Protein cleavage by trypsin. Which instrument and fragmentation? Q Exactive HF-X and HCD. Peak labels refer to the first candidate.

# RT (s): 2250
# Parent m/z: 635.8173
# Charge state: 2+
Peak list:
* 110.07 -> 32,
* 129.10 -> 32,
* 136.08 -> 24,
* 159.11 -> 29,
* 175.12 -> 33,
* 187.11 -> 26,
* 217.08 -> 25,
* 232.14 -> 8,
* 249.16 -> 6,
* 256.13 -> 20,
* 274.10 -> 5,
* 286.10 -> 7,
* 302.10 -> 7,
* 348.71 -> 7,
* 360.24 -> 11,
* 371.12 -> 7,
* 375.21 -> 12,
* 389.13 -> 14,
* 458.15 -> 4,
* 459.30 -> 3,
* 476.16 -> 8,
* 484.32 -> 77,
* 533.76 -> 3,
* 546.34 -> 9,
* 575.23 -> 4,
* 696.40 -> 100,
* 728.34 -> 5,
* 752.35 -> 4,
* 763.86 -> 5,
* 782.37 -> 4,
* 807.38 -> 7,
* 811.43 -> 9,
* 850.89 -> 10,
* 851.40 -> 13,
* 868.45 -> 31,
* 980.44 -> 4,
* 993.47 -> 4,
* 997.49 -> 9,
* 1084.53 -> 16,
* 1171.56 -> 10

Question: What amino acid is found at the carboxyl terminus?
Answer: Arginine, i.e. R.

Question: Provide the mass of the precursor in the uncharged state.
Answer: 1269.620 Da, calculated as (m/z − 1.00728) × 2.

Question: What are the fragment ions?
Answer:
y6 696.40
y4 484.32
y1 175.12
y8 868.45
a2 159.11
b2 187.11
SE internal 217.08
b3-18 256.13
y10 1084.53
SEGD internal 389.13
y11 1171.56
y7 811.43
y9 997.49
EGD internal 302.10
y6^2 348.71
SEG internal 274.10
b6 575.23
y10-18^2 533.76

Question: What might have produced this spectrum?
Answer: VSSEGDPDPVLR
ID confidence: near certain, 99%

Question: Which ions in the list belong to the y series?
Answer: y1, y4, y6, y7, y8, y9, y10 and y11.

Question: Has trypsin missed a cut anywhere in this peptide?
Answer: Zero missed sites.

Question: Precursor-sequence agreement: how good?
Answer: The error is 0.0 ppm relative to the theoretical m/z of 635.8173.